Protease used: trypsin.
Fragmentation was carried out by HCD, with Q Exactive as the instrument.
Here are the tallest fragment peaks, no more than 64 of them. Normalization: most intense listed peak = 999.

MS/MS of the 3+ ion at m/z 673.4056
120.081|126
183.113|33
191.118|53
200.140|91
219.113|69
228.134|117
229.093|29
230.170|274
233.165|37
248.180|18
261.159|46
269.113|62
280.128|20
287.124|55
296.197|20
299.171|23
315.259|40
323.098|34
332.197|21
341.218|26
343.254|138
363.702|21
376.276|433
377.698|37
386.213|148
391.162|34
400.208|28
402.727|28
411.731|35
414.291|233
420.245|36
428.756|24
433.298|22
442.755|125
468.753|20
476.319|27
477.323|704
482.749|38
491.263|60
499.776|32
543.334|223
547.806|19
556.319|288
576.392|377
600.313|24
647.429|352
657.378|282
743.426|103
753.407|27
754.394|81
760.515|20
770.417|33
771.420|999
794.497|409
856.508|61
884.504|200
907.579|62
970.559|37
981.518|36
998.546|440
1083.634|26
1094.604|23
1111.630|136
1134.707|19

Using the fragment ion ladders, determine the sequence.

The uncharged mass of the precursor at m/z 673.4056 (3+) is 2017.195 Da.

Starting from water plus a proton (19.018), the y series reads from the C-terminus:
y1 376.276: +357.258 = K(+229.16)
y2 477.323: +101.047 = T
y3 576.392: +99.069 = V
y4 647.429: +71.037 = A
y5 794.497: +147.068 = F
y6 907.579: +113.082 = L/I
y8 1134.707: +227.128 = perhaps A + R, or L/I + N, or Q + V (order unknown)
Remaining mass between the last y ion and MH+: 883.50 = an unread stretch

From the N-terminus, the b series, with one proton (1.007) as its origin:
b1 343.254: +342.247 = L/I with the terminal +229.16
b2 414.291: +71.037 = A
b3 543.334: +129.043 = E
b4 657.378: +114.044 = N
b5 771.420: +114.042 = N
b6 884.504: +113.084 = L/I
b7 998.546: +114.042 = N
b8 1111.630: +113.084 = L/I

The assignment is (+229.16)-LAENNINLIFAVTK(+229.16), and calculation gives its mass as 2017.198 Da. Note that the steps do not separate L from I.

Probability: 0.99
Matched peaks: 120.081: F immonium; 191.118: FA-28 internal; 200.140: NI-28 internal; 219.113: FA internal; 228.134: NI internal; 229.093: NN internal; 230.170: whole tag; 233.165: IF-28 internal; 261.159: IF internal; 315.259: a1; 332.197: IFA internal; 341.218: INL internal; 343.254: b1; 376.276: y1; 414.291: b2; 477.323: y2; 543.334: b3; 576.392: y3; 647.429: y4; 657.378: b4; 743.426: a5; 753.407: b5-18; 754.394: b5-17; 771.420: b5; 794.497: y5; 856.508: a6; 884.504: b6; 907.579: y6; 981.518: b7-17; 998.546: b7; 1083.634: a8; 1094.604: b8-17; 1111.630: b8; 1134.707: y8